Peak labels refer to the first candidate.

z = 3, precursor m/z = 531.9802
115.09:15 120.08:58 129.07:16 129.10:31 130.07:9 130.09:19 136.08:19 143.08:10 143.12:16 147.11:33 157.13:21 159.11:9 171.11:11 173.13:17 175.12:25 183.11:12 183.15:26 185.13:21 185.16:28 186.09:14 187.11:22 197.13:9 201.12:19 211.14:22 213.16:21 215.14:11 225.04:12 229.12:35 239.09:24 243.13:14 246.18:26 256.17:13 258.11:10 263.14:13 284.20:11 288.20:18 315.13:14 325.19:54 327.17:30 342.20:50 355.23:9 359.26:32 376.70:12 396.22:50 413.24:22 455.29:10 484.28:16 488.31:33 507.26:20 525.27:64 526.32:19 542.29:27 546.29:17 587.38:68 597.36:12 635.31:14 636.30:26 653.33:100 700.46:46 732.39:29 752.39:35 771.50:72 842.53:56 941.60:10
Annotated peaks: 147.11: y1 +K, 246.18: y2 +V, 359.26: y3 +L, 488.31: y4 +E, 587.38: y5 +V, 700.46: y6 +L, 771.50: y7 +A, 842.53: y8 +A, 941.60: y9 +V, 211.14: b2 +PL, 325.19: b3 +N, 396.22: b4 +A, 525.27: b5 +E, 653.33: b6 +Q, 752.39: b7 +V, 129.10: y1-H2O, 130.09: y1-NH3, 526.32: y10-H2O²⁺, 507.26: b5-H2O, 635.31: b6-H2O, 636.30: b6-NH3, 183.15: a2, 115.09: int(AA-CO), 143.08: int(AA), 143.12: int(VA-CO), 157.13: int(AL-CO), 171.11: int(VA), 185.13: int(AL), 185.16: int(LV-CO), 186.09: int(NA), 201.12: int(VE-CO), 213.16: int(LV), 215.14: int(EL-CO), 229.12: int(VE), 243.13: int(EL), 256.17: int(AAL), 258.11: int(EQ), 284.20: int(ALV), 315.13: int(NAE), 342.20: int(LVE), 355.23: int(VAAL), 413.24: int(ALVE), 455.29: int(LVEL)
Putative IDs:
1. PLNAEQVAALVELVK | high, 99%
Modifications: none; Elemental formula: C72H124N18O22; Calculated monoisotopic mass: 1592.9138 Da; Share of listed intensity explained: 75%; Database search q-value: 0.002; Source protein: Aconitate hydratase B (acnB, B6EL27); Position in protein: 21-35; Species: Aliivibrio salmonicida; Residues whose order the peaks leave open: P1-L2

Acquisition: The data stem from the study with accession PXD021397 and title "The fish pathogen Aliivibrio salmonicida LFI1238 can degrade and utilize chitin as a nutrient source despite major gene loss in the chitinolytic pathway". The origin of the sample is Aliivibrio salmonicida LFI1238. Recorded for this sample: strain: LFI1238; medium: minimal medium with 1% beta-chitin as sole carbon source; time: mid-exponential phase. The proteins had been digested by trypsin. Instrument = Q Exactive; fragmentation = HCD.